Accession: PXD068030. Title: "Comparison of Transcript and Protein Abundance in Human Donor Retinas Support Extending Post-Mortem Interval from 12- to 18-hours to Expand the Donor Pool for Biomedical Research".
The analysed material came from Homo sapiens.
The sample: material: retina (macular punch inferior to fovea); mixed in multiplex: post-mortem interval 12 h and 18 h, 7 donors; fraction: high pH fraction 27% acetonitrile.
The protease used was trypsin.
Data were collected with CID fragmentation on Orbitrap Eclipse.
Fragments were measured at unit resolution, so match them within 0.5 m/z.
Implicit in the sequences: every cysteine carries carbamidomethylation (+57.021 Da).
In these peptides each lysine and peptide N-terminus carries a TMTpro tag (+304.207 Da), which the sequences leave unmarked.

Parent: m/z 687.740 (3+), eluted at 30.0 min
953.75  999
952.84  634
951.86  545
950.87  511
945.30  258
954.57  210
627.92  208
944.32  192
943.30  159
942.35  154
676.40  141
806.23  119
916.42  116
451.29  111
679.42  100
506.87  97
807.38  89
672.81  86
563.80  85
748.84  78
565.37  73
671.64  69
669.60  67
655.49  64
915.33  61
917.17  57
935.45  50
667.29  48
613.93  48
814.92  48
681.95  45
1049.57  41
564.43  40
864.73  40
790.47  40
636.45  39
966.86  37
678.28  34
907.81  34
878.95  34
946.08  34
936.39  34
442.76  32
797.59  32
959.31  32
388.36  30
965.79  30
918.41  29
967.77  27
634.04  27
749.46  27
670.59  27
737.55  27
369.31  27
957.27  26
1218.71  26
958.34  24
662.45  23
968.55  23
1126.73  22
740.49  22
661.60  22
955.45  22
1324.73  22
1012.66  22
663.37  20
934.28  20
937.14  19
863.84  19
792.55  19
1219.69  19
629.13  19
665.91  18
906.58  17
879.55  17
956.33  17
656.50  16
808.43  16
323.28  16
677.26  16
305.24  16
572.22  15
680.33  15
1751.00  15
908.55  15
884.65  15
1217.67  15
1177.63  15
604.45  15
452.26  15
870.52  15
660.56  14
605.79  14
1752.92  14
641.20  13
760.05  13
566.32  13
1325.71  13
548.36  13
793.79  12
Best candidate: KFQNQQNNK (99%)
Molecular formula: C72[13C]21H152N20[15N]6O25; Calculated mass: 2060.1949 Da; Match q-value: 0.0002; Residues the ladder does not order: none
Ions assigned:
369.31: b1^2
442.76: b2^2
451.29: y1
452.26: y1+i
506.87: b3^2
563.80: b4^2
565.37: y2
566.32: y2+i
627.92: b5^2
662.45: y3-17
679.42: y3
680.33: y3+i
681.95: parent-18^3
737.55: b1
748.84: b7^2
790.47: y4-17
806.23: b8^2
935.45: y5
936.39: y5+i
1012.66: b3
1049.57: y6
1126.73: b4
1177.63: y7
1324.73: y8
1325.71: y8+i